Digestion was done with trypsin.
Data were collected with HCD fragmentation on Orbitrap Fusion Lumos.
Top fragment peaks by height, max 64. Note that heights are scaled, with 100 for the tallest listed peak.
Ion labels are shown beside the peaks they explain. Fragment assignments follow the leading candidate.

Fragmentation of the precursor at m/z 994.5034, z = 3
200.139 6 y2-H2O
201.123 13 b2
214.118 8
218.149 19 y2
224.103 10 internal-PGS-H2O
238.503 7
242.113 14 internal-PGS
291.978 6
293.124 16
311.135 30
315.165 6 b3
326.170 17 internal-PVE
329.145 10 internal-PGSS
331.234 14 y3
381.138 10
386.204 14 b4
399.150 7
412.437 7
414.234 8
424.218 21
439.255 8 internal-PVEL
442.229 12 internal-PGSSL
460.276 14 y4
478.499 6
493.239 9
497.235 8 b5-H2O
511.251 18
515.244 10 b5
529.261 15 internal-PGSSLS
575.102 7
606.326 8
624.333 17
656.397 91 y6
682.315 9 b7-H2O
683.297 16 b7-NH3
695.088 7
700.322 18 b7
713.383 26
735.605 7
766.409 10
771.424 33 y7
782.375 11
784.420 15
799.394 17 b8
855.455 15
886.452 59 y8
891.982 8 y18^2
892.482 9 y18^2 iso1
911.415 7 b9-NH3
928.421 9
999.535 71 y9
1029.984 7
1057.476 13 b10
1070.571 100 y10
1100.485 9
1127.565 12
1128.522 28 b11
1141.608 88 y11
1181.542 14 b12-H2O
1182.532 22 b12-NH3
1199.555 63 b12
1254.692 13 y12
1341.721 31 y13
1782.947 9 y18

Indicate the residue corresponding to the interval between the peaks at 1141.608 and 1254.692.
The residue mass of leucine or isoleucine (L/I) is 113.084, which matches the gap of 113.084.

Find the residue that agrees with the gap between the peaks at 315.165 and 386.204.
The distance between the peaks is 71.039, which fits the residue mass of alanine (A), 71.037.

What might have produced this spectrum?
VTNAEGQVEEAAPGSSLSLAAIDDPVELAK 99%

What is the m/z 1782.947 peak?
The peak at m/z 1782.947 belongs to y18, i.e. the last 18 residues (PGSSLSLAAIDDPVELAK), charge 1+.

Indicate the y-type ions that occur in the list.
y2, y3, y4, y6, y7, y8, y9, y10, y11, y12, y13 and y18.

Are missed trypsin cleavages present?
No missed sites.

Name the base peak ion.
The peak at m/z 1070.571 is assigned to y10, which represents the last 10 residues (AIDDPVELAK), charge 1+.